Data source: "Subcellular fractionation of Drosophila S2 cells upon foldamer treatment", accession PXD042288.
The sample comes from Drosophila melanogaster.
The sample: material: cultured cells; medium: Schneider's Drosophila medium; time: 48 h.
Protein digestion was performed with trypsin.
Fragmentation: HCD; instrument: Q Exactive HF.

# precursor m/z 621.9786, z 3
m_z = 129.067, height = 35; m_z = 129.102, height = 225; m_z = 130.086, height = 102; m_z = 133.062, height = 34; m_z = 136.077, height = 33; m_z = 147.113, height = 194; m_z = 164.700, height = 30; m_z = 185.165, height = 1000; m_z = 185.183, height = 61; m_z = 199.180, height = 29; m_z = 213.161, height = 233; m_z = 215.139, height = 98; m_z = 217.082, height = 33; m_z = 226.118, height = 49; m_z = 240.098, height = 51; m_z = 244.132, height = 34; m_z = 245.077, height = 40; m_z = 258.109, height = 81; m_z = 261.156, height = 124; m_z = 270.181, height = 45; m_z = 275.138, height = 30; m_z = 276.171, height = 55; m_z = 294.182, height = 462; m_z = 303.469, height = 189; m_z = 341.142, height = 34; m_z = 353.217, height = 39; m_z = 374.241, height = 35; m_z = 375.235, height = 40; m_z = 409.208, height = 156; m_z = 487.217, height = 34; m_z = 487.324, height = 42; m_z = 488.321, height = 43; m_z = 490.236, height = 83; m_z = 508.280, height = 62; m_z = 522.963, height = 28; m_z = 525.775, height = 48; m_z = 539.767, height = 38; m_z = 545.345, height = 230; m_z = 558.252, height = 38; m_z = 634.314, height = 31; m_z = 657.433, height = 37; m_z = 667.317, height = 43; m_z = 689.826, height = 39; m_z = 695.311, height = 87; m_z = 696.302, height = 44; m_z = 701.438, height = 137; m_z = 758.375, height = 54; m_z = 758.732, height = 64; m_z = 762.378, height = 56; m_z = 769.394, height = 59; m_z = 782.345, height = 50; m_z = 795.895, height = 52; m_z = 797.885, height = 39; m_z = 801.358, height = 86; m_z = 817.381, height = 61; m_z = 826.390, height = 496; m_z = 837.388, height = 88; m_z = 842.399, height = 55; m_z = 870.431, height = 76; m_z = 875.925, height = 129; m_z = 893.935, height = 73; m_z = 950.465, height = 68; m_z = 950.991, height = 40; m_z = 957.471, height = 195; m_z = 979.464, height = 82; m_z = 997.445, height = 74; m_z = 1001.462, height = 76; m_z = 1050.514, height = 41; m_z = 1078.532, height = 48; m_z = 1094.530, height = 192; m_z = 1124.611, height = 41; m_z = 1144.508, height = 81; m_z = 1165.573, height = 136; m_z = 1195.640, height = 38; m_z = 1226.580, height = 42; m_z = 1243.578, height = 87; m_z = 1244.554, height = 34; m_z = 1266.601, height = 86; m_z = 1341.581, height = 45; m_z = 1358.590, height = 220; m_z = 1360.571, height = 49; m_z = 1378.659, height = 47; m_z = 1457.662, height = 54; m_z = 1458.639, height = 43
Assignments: 129.067 GA internal | 129.102 y1-H2O | 130.086 y1-NH3 | 147.113 y1 | 185.165 a2 | 213.161 b2 | 240.098 EQ-H2O internal | 258.109 EQ internal | 270.181 b3 | 276.171 y2-H2O | 294.182 y2 | 409.208 y3 | 508.280 y4 | 539.767 b11-NH3 2+ | 769.394 y6 | 797.885 y14 2+ | 817.381 y15-H2O 2+ | 826.390 y15 2+ | 870.431 y7 | 875.925 y16 2+ | 957.471 y8 | 1078.532 b11-NH3 | 1094.530 y9 | 1165.573 y10 | 1266.601 y11
Candidate sequences:
1. IVGAEQTAHSTNFVDFK (confident, 99%)
Chemical formula: C83H126N22O27
Theoretical neutral mass: 1862.9163 Da
Error: -1.2 ppm
Bond coverage: 13 of 16
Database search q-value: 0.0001
Protein: LP02352p (Dmel\CG18596, Q9VD22)
Residues: 1062-1078
Taxon: Drosophila melanogaster
Observed mass: 1862.914 Da
Residues whose order the peaks leave open: A4-Q6, N12-F13